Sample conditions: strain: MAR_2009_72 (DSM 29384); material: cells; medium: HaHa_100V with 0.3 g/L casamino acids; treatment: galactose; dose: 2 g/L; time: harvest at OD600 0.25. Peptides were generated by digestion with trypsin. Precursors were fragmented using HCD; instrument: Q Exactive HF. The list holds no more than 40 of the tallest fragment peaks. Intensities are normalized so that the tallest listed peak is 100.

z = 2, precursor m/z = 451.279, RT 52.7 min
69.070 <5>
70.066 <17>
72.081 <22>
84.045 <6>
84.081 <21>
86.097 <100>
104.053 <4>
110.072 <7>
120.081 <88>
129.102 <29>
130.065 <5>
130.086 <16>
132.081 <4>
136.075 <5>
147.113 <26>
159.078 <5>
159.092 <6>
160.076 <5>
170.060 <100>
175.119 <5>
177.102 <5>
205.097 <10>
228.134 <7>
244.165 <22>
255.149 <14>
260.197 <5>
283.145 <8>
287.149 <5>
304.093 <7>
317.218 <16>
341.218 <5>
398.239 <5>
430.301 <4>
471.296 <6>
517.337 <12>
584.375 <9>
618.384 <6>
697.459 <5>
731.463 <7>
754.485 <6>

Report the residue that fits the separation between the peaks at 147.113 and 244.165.
For a gap of 97.052, the match is proline (P), with residue mass 97.053.

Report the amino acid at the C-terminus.
The residue is lysine (K).

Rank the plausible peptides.
FGIINLPK - 99%

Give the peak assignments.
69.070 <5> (?)
70.066 <17> (imm(P))
72.081 <22> (?)
84.045 <6> (?)
84.081 <21> (imm(K-NH3))
86.097 <100> (imm(L/I))
104.053 <4> (?)
110.072 <7> (?)
120.081 <88> (imm(F))
129.102 <29> (y1-H2O)
130.065 <5> (?)
130.086 <16> (y1-NH3)
132.081 <4> (?)
136.075 <5> (?)
147.113 <26> (y1)
159.078 <5> (?)
159.092 <6> (?)
160.076 <5> (?)
170.060 <100> (?)
175.119 <5> (?)
177.102 <5> (a2)
205.097 <10> (b2)
228.134 <7> (int IN)
244.165 <22> (y2)
255.149 <14> (?)
260.197 <5> (?)
283.145 <8> (?)
287.149 <5> (?)
304.093 <7> (?)
317.218 <16> (?)
341.218 <5> (int IIN)
398.239 <5> (int GIIN)
430.301 <4> (?)
471.296 <6> (y4)
517.337 <12> (?)
584.375 <9> (y5)
618.384 <6> (?)
697.459 <5> (y6)
731.463 <7> (?)
754.485 <6> (y7)

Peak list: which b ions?
b2.